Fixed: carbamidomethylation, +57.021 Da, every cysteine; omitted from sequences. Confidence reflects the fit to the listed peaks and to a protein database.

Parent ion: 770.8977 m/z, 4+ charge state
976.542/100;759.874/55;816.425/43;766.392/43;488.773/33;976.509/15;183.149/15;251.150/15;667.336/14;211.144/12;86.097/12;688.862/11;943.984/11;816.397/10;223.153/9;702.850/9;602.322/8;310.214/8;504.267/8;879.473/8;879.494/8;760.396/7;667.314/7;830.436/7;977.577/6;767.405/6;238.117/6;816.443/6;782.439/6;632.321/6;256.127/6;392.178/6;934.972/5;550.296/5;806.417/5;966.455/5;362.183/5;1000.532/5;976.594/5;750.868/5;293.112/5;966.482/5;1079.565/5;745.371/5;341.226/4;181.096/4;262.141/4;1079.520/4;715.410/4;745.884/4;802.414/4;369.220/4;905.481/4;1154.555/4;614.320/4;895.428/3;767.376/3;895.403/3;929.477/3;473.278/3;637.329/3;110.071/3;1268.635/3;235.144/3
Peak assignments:
mz,ion
504.267,y8++
782.439,b7
879.494,b8
976.542,b9
488.773,b9++
759.874,b13++
637.329,y5-NH3
1268.635,y21-H2O++
750.868,b13-H2O++
766.392,p-H2O++++
86.097,imm L/I
110.071,imm H
Match: APTAWVRPPCPVWASRLQEHSPEPRR [tentative, 60%]
Observed mass: 3079.562 Da

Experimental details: This one is from Homo sapiens. Tryptic digest of 4 µg cell lysate injected directly on a 2 m, 100 µm i.d. monolithic silica C18 capillary column; 8 h gradient at 500 nL/min; TripleTOF 5600; UniProt search, 1% FDR. Protease for the digest: trypsin. Recorded on TripleTOF 5600.